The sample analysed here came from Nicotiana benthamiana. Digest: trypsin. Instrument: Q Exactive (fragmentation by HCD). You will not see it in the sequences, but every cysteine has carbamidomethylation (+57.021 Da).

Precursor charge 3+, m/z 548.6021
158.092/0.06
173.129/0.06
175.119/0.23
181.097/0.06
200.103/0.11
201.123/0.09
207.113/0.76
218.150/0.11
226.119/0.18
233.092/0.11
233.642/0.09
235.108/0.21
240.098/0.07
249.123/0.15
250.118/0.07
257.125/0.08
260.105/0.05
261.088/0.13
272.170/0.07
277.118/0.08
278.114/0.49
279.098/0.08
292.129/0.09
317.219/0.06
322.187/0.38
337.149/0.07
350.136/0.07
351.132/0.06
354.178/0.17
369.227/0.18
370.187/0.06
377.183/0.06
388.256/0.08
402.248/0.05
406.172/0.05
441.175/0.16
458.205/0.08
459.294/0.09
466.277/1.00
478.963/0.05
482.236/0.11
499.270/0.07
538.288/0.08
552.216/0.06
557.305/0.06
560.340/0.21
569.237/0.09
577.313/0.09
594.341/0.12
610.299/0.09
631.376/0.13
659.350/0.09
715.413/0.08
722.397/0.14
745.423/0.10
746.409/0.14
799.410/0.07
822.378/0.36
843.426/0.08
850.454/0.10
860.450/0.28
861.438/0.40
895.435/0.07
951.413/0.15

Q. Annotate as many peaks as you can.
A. y1 +R 175.119; y2 +P 272.170; y3 +P 369.227; y4 +P 466.277; y4^2 233.642; y5 +Q 594.341; y6 +Q 722.397; y7 +Q 850.454; y9^2 +PQ 538.288; b2 +YN 278.114; b3 +Y 441.175; b4 +Q 569.237; y1-NH3 158.092; y5-NH3 577.313; b2-H2O 260.105; b2-NH3 261.088; b4-NH3 552.216; a2 250.118; internal QPQ 354.178; internal NYQ 406.172; internal QPQQ 482.236; internal PQQQQ 610.299

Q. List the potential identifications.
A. YNYQPQQQQPPPR (prob. 0.99)

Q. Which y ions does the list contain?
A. y1, y2, y3, y4, y5, y6, y7 and y9.